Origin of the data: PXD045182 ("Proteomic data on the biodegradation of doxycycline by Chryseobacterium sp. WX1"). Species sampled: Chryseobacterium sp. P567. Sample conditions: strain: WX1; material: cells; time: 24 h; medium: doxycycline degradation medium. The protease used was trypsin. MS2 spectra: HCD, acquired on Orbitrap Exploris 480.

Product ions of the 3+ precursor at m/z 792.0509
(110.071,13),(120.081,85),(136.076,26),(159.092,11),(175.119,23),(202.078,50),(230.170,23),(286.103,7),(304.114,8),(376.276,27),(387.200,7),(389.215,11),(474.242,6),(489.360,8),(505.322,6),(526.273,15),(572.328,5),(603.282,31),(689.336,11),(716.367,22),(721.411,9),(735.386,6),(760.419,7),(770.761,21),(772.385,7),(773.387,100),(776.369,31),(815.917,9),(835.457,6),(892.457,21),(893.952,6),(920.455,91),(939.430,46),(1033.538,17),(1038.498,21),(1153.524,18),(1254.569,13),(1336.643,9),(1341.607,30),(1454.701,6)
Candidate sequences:
* (tmt)-DEELGFISTDVYSYHVDR [confident]
Modified residues: a TMT 6/10/11-plex tag on the N-terminus
Elemental formula: C103[13C]4H157N24[15N]O36
Precursor mass error: -0.8 ppm
Share of listed intensity explained: 79%
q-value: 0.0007
Order not fixed by the main ion series: D1-E2, V16-D17
Annotation: 110.071 (Imm-H) | 120.081 (Imm-F) | 136.076 (Imm-Y) | 175.119 (y1+) | 230.170 (cleaved tag) | 286.103 (internal-STD-H2O) | 304.114 (internal-STD) | 389.215 (y3+) | 474.242 (b2+) | 526.273 (y4+) | 603.282 (b3+) | 689.336 (y5+) | 716.367 (b4+) | 773.387 (b5+) | 776.369 (y6+) | 892.457 (a6+) | 920.455 (b6+) | 939.430 (y7+) | 1033.538 (b7+) | 1038.498 (y8+) | 1153.524 (y9+) | 1254.569 (y10+) | 1336.643 (b10+) | 1341.607 (y11+) | 1454.701 (y12+)